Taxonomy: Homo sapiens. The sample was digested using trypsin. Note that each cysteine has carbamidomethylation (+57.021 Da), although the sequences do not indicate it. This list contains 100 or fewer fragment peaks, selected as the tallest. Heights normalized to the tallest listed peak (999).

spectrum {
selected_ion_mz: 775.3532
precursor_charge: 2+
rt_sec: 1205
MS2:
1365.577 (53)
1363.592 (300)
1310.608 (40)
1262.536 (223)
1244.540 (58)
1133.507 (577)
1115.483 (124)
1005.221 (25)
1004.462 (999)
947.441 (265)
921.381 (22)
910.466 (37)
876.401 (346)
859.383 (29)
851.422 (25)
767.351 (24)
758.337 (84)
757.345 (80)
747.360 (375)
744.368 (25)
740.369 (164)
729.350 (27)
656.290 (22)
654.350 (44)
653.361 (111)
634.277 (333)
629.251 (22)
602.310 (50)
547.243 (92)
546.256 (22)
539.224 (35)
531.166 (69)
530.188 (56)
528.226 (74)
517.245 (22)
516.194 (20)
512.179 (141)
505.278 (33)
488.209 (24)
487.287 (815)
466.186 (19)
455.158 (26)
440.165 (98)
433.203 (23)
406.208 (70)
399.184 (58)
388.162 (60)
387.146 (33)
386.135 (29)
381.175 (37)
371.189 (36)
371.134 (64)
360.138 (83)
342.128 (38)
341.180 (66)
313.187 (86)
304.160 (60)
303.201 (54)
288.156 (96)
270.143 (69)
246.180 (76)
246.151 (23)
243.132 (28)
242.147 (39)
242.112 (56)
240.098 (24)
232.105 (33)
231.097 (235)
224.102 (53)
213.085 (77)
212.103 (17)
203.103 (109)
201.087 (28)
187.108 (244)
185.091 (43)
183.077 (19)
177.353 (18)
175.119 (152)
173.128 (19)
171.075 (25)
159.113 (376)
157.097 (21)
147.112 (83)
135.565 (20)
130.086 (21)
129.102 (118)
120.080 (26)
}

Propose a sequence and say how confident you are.
* SVTEQ(deam)GAELSNEER	almost certain, 99%

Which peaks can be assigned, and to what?
175.12 y1, 304.16 y2, 433.20 y3, 547.24 y4, 634.28 y5, 747.36 y6, 876.40 y7, 947.44 y8, 1004.46 y9, 1133.51 y10, 1262.54 y11, 1363.59 y12, 187.11 b2, 288.16 b3, 729.35 y6-H2O, 859.38 y7-NH3, 1115.48 y10-H2O, 1244.54 y11-H2O, 270.14 b3-H2O, 399.18 b4-H2O, 528.23 b5-H2O, 656.29 b7-H2O, 159.11 a2, 183.08 internal-AE-H2O, 201.09 internal-AE, 203.10 internal-TE-CO, 213.09 internal-TE-H2O, 231.10 internal-TE, 243.13 internal-EL, 342.13 internal-TEQ(deam)-H2O, 360.14 internal-TEQ(deam), 371.19 internal-GAEL

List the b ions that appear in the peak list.
b2 and b3.

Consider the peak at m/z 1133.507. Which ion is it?
That's y10 at m/z 1133.507, in other words the last 10 residues (QGAELSNEER), charge 1+.